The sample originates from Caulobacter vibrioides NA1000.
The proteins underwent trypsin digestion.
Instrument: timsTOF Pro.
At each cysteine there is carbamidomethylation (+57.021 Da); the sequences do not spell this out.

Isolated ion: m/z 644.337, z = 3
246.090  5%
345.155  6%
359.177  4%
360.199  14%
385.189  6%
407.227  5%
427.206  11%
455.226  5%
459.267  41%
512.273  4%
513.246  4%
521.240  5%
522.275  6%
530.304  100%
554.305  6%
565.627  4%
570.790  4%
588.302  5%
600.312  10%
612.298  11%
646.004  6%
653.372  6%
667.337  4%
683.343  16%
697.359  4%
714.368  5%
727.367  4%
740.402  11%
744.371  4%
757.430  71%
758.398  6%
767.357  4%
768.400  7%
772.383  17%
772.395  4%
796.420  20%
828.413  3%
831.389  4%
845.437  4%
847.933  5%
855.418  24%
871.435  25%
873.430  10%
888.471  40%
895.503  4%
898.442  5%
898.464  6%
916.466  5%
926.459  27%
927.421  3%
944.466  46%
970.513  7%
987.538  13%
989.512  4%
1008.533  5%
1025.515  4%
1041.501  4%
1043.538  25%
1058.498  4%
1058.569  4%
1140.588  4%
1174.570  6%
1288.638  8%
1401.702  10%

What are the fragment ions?
246.090 (MN internal), 359.177 (MNL internal), 360.199 (y3), 459.267 (y4), 522.275 (b10^2+), 530.304 (y5), 740.402 (y7-17), 757.430 (y7), 772.383 (b7), 845.437 (a8), 855.418 (b8-18), 873.430 (b8), 888.471 (y8), 926.459 (b9-18), 944.466 (b9), 970.513 (y9-17), 987.538 (y9), 1043.538 (b10), 1058.569 (y10), 1174.570 (b11), 1401.702 (b13)

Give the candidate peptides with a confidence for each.
1) ADKSQLETAVMNLAVNAR [99%]

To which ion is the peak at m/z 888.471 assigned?
The ion y8 gives the peak at m/z 888.471; it corresponds to the last 8 residues (MNLAVNAR), charge 1+.

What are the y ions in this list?
y3, y4, y5, y7, y8, y9 and y10.